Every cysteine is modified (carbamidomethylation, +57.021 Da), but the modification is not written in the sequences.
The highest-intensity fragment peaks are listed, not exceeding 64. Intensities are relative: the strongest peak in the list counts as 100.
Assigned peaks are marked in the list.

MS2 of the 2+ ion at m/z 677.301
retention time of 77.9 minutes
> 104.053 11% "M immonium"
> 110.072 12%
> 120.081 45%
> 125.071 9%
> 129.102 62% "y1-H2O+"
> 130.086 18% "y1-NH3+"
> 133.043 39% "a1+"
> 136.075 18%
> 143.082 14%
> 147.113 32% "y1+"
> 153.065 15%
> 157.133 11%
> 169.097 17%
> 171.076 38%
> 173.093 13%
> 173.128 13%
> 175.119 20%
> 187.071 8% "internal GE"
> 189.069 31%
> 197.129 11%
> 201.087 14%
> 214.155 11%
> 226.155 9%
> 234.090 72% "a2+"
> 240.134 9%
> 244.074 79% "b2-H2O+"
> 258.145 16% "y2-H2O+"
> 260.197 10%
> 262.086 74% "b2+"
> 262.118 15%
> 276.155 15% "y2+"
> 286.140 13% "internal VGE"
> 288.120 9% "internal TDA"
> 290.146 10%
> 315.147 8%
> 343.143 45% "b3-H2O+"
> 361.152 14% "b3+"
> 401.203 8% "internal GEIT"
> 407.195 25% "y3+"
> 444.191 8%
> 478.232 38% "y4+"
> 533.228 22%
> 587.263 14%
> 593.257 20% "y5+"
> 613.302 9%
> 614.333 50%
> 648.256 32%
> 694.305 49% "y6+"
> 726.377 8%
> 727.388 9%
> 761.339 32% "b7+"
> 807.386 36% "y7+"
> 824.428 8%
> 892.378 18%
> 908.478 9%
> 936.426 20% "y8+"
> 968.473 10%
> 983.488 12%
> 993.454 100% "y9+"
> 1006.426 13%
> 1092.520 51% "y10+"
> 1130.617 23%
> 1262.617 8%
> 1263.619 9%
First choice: CTVGEITDAMEK
Certainty: 90%
Modifications: only the fixed ones | Theoretical neutral mass: 1352.5952 Da | Share of listed intensity explained: 59% | Protein match: methylmalonyl-CoA mutase (DPMN_058799, A0A9D4C2V9) | Location: 568-579 | Measured neutral mass: 1352.587 Da | Order taken from the database: C1-T2

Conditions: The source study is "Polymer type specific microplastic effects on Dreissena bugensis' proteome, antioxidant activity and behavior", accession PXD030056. Material from Dreissena rostriformis bugensis was analysed. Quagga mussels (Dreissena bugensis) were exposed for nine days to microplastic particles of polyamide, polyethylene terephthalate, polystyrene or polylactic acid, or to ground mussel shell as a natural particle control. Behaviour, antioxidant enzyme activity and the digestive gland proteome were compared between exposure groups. Sample conditions: material: digestive gland. Digest: trypsin. The mass spectrometer was Q Exactive HF-X.